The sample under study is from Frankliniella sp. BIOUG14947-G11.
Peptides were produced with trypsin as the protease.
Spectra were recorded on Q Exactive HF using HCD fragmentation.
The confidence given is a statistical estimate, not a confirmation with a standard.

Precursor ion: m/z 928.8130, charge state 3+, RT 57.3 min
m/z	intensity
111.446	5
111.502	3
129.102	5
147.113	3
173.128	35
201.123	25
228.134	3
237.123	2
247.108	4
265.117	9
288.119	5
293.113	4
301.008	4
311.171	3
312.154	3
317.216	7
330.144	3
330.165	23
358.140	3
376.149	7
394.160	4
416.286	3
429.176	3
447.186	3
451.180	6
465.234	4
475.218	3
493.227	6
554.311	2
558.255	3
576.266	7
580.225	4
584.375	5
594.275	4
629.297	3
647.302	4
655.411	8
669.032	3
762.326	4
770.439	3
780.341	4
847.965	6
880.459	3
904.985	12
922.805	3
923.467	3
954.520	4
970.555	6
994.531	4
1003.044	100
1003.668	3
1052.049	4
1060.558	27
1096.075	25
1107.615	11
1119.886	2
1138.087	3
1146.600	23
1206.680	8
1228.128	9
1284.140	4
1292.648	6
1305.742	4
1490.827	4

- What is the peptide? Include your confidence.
  TVEYTADPVNGFNAVVHK[+72.0211]DAPAVAVK
Certainty: 90%

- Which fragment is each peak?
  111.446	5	n/a
111.502	3	n/a
129.102	5	y1-18
147.113	3	y1
173.128	35	a2
201.123	25	b2
228.134	3	n/a
237.123	2	internal YT-28
247.108	4	internal YT-18
265.117	9	internal YT
288.119	5	internal TAD
293.113	4	internal EY
301.008	4	n/a
311.171	3	internal PVN
312.154	3	b3-18
317.216	7	y3
330.144	3	n/a
330.165	23	b3
358.140	3	n/a
376.149	7	internal EYT-18
394.160	4	internal EYT
416.286	3	y4
429.176	3	n/a
447.186	3	n/a
451.180	6	internal YTAD
465.234	4	a4
475.218	3	b4-18
493.227	6	b4
554.311	2	y10^2
558.255	3	n/a
576.266	7	b5-18
580.225	4	n/a
584.375	5	y6
594.275	4	b5
629.297	3	n/a
647.302	4	b6-18
655.411	8	y7
669.032	3	n/a
762.326	4	b7-18
770.439	3	y8
780.341	4	b7
847.965	6	y16^2
880.459	3	n/a
904.985	12	y17^2
922.805	3	prec-18^3
923.467	3	n/a
954.520	4	y18^2
970.555	6	y9
994.531	4	y19-17^2
1003.044	100	y19^2
1003.668	3	n/a
1052.049	4	y20-17^2
1060.558	27	y20^2
1096.075	25	y21^2
1107.615	11	y10
1119.886	2	n/a
1138.087	3	y22-17^2
1146.600	23	y22^2
1206.680	8	y11
1228.128	9	y23^2
1284.140	4	y24-17^2
1292.648	6	y24^2
1305.742	4	y12
1490.827	4	y14

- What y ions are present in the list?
  y1, y3, y4, y6, y7, y8, y9, y10, y11, y12, y14, y16, y17, y18, y19, y20, y21, y22, y23 and y24.

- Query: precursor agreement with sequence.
  Calculated m/z 928.8116 implies an error of +1.5 ppm.

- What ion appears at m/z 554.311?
  At m/z 554.311: y10^2, corresponding to the last 10 residues (HKDAPAVAVK), charge 2+.